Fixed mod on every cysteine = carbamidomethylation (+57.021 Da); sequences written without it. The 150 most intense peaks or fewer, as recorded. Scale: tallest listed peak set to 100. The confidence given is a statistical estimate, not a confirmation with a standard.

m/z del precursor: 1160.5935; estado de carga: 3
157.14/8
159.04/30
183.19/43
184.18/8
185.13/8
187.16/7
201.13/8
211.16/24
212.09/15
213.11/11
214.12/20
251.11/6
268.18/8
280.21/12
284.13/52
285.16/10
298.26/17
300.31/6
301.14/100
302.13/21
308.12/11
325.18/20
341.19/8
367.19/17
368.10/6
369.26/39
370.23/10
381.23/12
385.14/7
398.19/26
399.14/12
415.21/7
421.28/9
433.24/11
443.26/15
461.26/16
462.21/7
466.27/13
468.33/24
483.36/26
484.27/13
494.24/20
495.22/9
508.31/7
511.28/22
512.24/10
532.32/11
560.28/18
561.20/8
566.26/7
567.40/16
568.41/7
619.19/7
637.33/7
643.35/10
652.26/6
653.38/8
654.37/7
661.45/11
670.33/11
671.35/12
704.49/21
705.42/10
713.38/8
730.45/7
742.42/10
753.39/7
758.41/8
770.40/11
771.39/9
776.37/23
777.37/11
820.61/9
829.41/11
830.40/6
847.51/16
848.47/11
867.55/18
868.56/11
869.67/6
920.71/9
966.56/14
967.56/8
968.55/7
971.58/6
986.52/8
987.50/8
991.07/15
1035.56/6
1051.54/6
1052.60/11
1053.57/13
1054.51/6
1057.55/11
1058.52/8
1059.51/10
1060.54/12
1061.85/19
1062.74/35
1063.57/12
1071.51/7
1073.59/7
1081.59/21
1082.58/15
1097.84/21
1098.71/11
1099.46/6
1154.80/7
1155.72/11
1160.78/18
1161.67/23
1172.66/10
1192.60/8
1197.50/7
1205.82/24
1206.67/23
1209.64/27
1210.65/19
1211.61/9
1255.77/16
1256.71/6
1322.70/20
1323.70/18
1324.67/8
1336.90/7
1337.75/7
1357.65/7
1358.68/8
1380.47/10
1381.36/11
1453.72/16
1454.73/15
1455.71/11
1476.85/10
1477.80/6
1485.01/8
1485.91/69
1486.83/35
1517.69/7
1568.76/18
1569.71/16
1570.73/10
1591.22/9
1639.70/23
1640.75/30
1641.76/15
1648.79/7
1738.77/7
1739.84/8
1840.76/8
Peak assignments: 268.18 [y2 +LK[Label:13C(6)15N(2)]], 369.26 [y3 +T], 185.13 [y3²⁺], 468.33 [y4 +V], 567.40 [y5 +V], 704.49 [y6 +H], 867.55 [y7 +Y], 966.56 [y8 +V], 1081.59 [y9 +D], 1209.64 [y10 +Q], 1322.70 [y11 +L], 1453.72 [y12 +M], 1568.76 [y13 +D], 1097.84 [y20²⁺], 1205.82 [y22²⁺ +TD], 1336.90 [y24²⁺ +YV], 1380.47 [y25²⁺ +S], 301.14 [b2 +WN], 398.19 [b3 +P], 511.28 [b4 +L], 971.58 [b8], 1357.65 [b12], 1640.75 [b15 +PDA], 251.11 [y2-NH3], 1192.60 [y10-NH3], 494.24 [b4-NH3], 1052.60 [b9-H2O], 284.13 [b2-NH3 or y5²⁺], 920.71 [y16²⁺ or y25³⁺], 159.04 [W immonium], 495.22 [b4-NH3 iso1], 512.24 [b4 iso1], 568.41 [y5 iso1], 705.42 [y6 iso1], 868.56 [y7 iso1], 967.56 [y8 iso1], 1082.58 [y9 iso1], 1210.65 [y10 iso1], 1323.70 [y11 iso1], 1641.76 [b15 iso1]
Candidate peptides:
  WNPLPLSYVTDAPDATVADMLQDVYHVVTLK[Label:13C(6)15N(2)] [99%]
Monoisotopic mass: 3478.7574 Da | Mass error: +0.4 ppm | Intensity explained: 36% | Backbone bonds with an ion: 22 of 30 | Source protein: DNA-binding protein SATB2 (SATB2, Q9UPW6) | Protein's organism: Homo sapiens | Stretches of unproven order: W1-N2, P5-L6, T10-D11, P13-A15, T16-A18, L30-K31

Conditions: Biological source: Homo sapiens. Instrument of acquisition: Orbitrap Fusion. Fragments were measured at unit resolution, so match them within 0.5 m/z.